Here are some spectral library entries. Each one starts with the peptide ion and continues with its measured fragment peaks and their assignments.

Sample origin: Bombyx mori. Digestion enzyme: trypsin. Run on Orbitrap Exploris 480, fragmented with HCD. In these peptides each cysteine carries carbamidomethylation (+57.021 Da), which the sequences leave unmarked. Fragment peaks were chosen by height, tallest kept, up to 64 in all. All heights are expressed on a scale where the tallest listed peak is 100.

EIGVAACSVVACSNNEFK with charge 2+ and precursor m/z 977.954
1712.771 : 9 = y16; 1556.687 : 69 = y14; 1539.680 : 7; 1485.651 : 61 = y13; 1414.615 : 63 = y12
1397.598 : 7 = y12-NH3; 1254.581 : 56 = y11; 1167.550 : 28 = y10; 1068.482 : 88 = y9; 1051.464 : 9 = y9-NH3
1039.532 : 11 = b11-H2O; 1038.528 : 10; 969.412 : 100 = y8; 960.457 : 11; 959.477 : 17
952.386 : 10 = y8-NH3; 914.419 : 11; 913.403 : 40; 911.398 : 9; 898.374 : 55 = y7
881.352 : 9 = y7-NH3; 738.343 : 32 = y6; 721.313 : 6 = y6-NH3; 676.232 : 9; 651.313 : 13 = y5
605.195 : 6; 588.278 : 5; 541.301 : 9 = b6; 537.273 : 11 = y4; 537.181 : 6
536.190 : 6; 535.186 : 5; 523.290 : 17 = b6-H2O; 471.197 : 9; 470.264 : 10 = b5
452.252 : 38 = b5-H2O; 442.231 : 7; 428.213 : 10; 425.241 : 7; 400.255 : 8
399.226 : 15 = b4; 381.215 : 35 = b4-H2O; 371.238 : 18; 357.176 : 11; 353.220 : 46
329.136 : 5; 326.172 : 6; 310.178 : 6; 303.112 : 8 = AAC internal; 300.156 : 49 = b3
299.173 : 9 = GVAA internal; 294.183 : 14 = y2; 282.146 : 25 = b3-H2O; 270.183 : 6 = IGV internal; 254.151 : 14
243.134 : 20 = b2; 228.135 : 22 = GVA internal; 225.124 : 31 = b2-H2O; 215.140 : 41 = a2; 212.104 : 5
201.088 : 8; 197.129 : 16; 175.120 : 5; 157.098 : 9 = GV internal
Posterior probability: 99%

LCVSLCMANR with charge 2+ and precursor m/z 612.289
1110.485 : 7 = y9; 1069.530 : 7; 1012.508 : 21; 994.501 : 4; 967.525 : 14
962.435 : 3; 950.458 : 45 = y8; 925.443 : 3; 915.456 : 12; 870.472 : 3
851.388 : 52 = y7; 834.360 : 2 = y7-NH3; 814.407 : 12; 764.355 : 12 = y6; 701.323 : 17
651.272 : 16 = y5; 594.347 : 8; 586.296 : 100; 569.268 : 6; 506.759 : 3
491.241 : 5 = y4; 484.266 : 4; 427.219 : 5; 393.215 : 7; 375.203 : 3
365.222 : 2; 360.200 : 3 = y3; 347.139 : 3 = CVS internal; 282.182 : 6; 274.123 : 28 = b2
260.107 : 4; 257.096 : 8; 256.130 : 3; 246.128 : 8 = a2; 240.135 : 3
238.119 : 3; 233.165 : 7; 232.112 : 13; 215.140 : 3; 213.124 : 10
199.108 : 5; 197.129 : 3; 195.113 : 23; 187.144 : 3; 185.129 : 13
183.113 : 3; 181.096 : 3; 175.119 : 19 = y1; 173.129 : 5; 171.113 : 6
169.098 : 2; 167.118 : 12; 158.093 : 2 = y1-NH3; 157.134 : 18; 155.082 : 4
147.113 : 4; 139.123 : 16; 136.076 : 10; 133.043 : 6 = immonium C(cam); 131.118 : 23
130.087 : 3; 129.103 : 6; 128.107 : 16; 127.087 : 3
Posterior probability: 99%

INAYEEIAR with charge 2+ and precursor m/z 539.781
965.470 : 75 = y8; 948.448 : 27 = y8-NH3; 907.420 : 7; 866.422 : 14; 851.428 : 100 = y7
829.428 : 12; 784.470 : 17; 780.389 : 72 = y6; 772.380 : 18; 732.381 : 30
671.360 : 34; 617.327 : 69 = y5; 606.309 : 8; 585.309 : 22; 508.244 : 8
488.284 : 36 = y4; 417.213 : 18 = y7-H2O++; 383.206 : 11; 359.241 : 21 = y3; 343.210 : 10
337.151 : 10; 306.161 : 9; 299.174 : 14 = b3; 295.105 : 8; 288.135 : 11
279.135 : 17; 277.094 : 8; 272.172 : 16; 260.140 : 21; 254.149 : 11
253.094 : 18; 249.097 : 10; 246.156 : 12 = y2; 235.109 : 10 = AY internal; 229.130 : 8 = y2-NH3
228.135 : 59 = b2; 221.130 : 9; 217.135 : 8; 211.108 : 17 = b2-NH3; 207.112 : 11 = AY-CO internal
204.136 : 9; 201.124 : 8; 200.139 : 13 = a2; 187.087 : 9; 186.088 : 12 = NA internal
185.165 : 29; 183.113 : 25; 176.108 : 9; 175.119 : 63 = y1; 171.113 : 14
161.092 : 8; 159.092 : 15; 158.093 : 22 = y1-NH3; 147.113 : 23; 143.118 : 37
141.103 : 8; 136.076 : 47 = immonium Y; 132.081 : 12; 130.087 : 18; 130.066 : 10
129.103 : 39; 129.066 : 13; 120.081 : 43; 116.071 : 15
Posterior probability: 99%

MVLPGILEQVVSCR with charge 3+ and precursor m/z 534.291
990.504 : 5 = y8; 954.523 : 10; 877.446 : 7; 854.558 : 100; 853.556 : 23
815.454 : 7; 807.455 : 41; 790.477 : 13; 789.480 : 4; 757.503 : 15
756.497 : 6; 748.364 : 12; 740.460 : 4; 731.356 : 5 = y6-NH3; 689.427 : 5
676.417 : 20; 644.419 : 22; 643.417 : 12; 620.320 : 19 = y5; 611.350 : 8
576.341 : 6; 575.341 : 5; 531.340 : 6; 530.332 : 6; 529.348 : 7
521.252 : 32 = y4; 516.302 : 5; 498.275 : 6 = b5; 476.309 : 16; 427.785 : 10
422.183 : 18 = y3; 401.290 : 6; 381.253 : 6 = LPGI internal; 353.257 : 4; 344.201 : 6 = b3
318.127 : 4 = y2-NH3; 310.141 : 8; 292.130 : 4; 288.204 : 4; 277.119 : 4
268.166 : 12 = LPG internal; 261.161 : 14; 259.110 : 4; 251.123 : 4; 249.124 : 8
243.135 : 6; 240.171 : 5; 240.099 : 4; 233.166 : 28; 231.117 : 17 = b2
213.088 : 15; 211.144 : 7; 203.121 : 24 = a2; 199.181 : 5; 197.129 : 7
196.060 : 6; 185.093 : 59; 183.150 : 12; 175.119 : 24 = y1; 171.077 : 5
169.134 : 13; 167.081 : 6; 162.092 : 30; 155.082 : 14
Posterior probability: 99%

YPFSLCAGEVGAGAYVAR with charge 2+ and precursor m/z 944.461
1627.793 : 35 = y16; 1531.697 : 6; 1480.725 : 51 = y15; 1456.706 : 5; 1393.694 : 35 = y14
1384.631 : 13; 1355.675 : 6; 1283.579 : 11; 1280.610 : 100 = y13; 1256.583 : 12
1192.598 : 9; 1170.493 : 24; 1141.560 : 11; 1120.576 : 64 = y12; 1083.462 : 9
1077.563 : 6; 1049.540 : 73 = y11; 992.520 : 13 = y10; 985.475 : 11; 968.438 : 14
921.474 : 6; 863.471 : 41 = y9; 862.923 : 15 = y17++; 853.409 : 17; 785.348 : 6
768.334 : 5 = b6; 764.407 : 48 = y8; 707.387 : 7 = y7; 676.312 : 5 = PFSLCA internal; 640.296 : 17
636.349 : 12 = y6; 608.311 : 8 = b5; 605.274 : 8 = PFSLC internal; 590.299 : 7 = b5-H2O; 587.283 : 6
580.316 : 16 = a5; 569.258 : 16; 562.310 : 7; 495.226 : 16 = b4; 477.216 : 12 = b4-H2O
445.245 : 8 = PFSL internal; 427.238 : 10; 424.221 : 9; 417.250 : 5; 408.192 : 13 = b3
406.195 : 12; 390.179 : 5 = b3-H2O; 378.165 : 5; 357.178 : 13 = AGEV internal; 332.161 : 23 = PFS internal
314.151 : 17 = PFS-H2O internal; 304.168 : 8; 286.140 : 30 = GEV internal; 277.119 : 14; 261.124 : 33 = b2
258.144 : 6; 249.123 : 6; 246.157 : 8 = y2; 245.129 : 15 = PF internal; 234.148 : 8
233.129 : 31 = a2; 217.134 : 17 = PF-CO internal; 175.119 : 16 = y1; 173.129 : 12
Posterior probability: 99%

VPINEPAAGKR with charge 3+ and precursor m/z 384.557
842.447 : 17 = y8; 728.404 : 6 = y7; 654.333 : 38; 636.320 : 4; 622.318 : 3 = PINEPA internal
599.365 : 42 = y6; 564.242 : 5; 553.303 : 8 = b5; 539.306 : 50; 526.803 : 4 = y10++
524.242 : 7; 502.312 : 11 = y5; 478.271 : 4 = y9++; 454.231 : 23 = PINE internal; 431.274 : 29 = y4
426.239 : 3; 421.727 : 6 = y8++; 413.217 : 3 = y8-NH3++; 403.720 : 6; 402.247 : 52
381.152 : 4; 375.208 : 16; 366.180 : 5; 360.237 : 14 = y3; 355.702 : 6 = y7-H2O++
351.534 : 16 = y10+++; 348.169 : 5; 344.698 : 6; 327.670 : 46; 325.188 : 8 = PIN internal
319.160 : 8; 318.665 : 14; 310.151 : 7; 300.186 : 18 = y6++; 276.145 : 4
274.188 : 16; 270.157 : 100; 266.126 : 5; 253.093 : 11; 252.639 : 9
244.094 : 9; 239.140 : 4; 229.117 : 6; 228.135 : 9; 225.100 : 4
216.141 : 6 = y4++; 216.099 : 6; 211.144 : 11; 201.124 : 12; 200.140 : 5
197.130 : 4 = b2; 187.108 : 4; 183.149 : 35; 183.115 : 11; 175.119 : 44 = y1
169.134 : 6 = a2; 159.113 : 16; 158.093 : 9 = y1-NH3; 147.113 : 9; 141.103 : 4
136.076 : 12; 130.087 : 6; 129.103 : 15; 120.081 : 4
Posterior probability: 99%